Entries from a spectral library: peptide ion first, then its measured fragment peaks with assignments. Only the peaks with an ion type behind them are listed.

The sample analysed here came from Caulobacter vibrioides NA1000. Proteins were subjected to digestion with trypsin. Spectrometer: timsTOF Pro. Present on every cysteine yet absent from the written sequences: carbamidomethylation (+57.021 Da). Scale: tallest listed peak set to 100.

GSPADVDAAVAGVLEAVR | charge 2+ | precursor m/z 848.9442
284.12 (4) [PAD internal]  313.15 (10) [b4]  345.22 (5) [y3]  410.17 (9) [b5-18]  527.25 (49) [b6]  587.35 (21) [y5]  624.26 (9) [b7-18]  642.27 (8) [b7]
686.43 (4) [y6]  713.30 (26) [b8]  743.44 (88) [y7]  766.33 (13) [b9-18]  776.92 (35) [y16^2]  784.35 (33) [b9]  811.42 (7) [y17-18^2]  814.48 (39) [y8]
840.45 (6) [precursor-17^2]  883.42 (42) [b10]  913.55 (19) [y9]  936.44 (7) [b11-18]  954.45 (19) [b11]  984.59 (22) [y10]  1055.61 (16) [y11]  1092.52 (4) [b13-18]
1110.55 (4) [b13]  1552.83 (82) [y16]  1696.89 (100) [precursor]
Posterior probability: 99%

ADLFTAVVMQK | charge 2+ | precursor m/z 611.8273
275.18 (4) [y2]  300.15 (31) [b3]  330.19 (8) [VVM internal]  359.18 (4) [VMQ internal]  401.22 (6) [AVVM internal]  406.21 (15) [y3]  487.27 (4) [y4-18]  505.28 (22) [y4]
509.79 (9) [y9-18^2]  548.27 (5) [b5]  604.35 (13) [y5]  619.31 (10) [b6]  675.39 (44) [y6]  700.36 (5) [b7-18]  776.43 (100) [y7]  905.48 (12) [y8-18]
923.51 (22) [y8]  1036.60 (5) [y9]
Posterior probability: 99%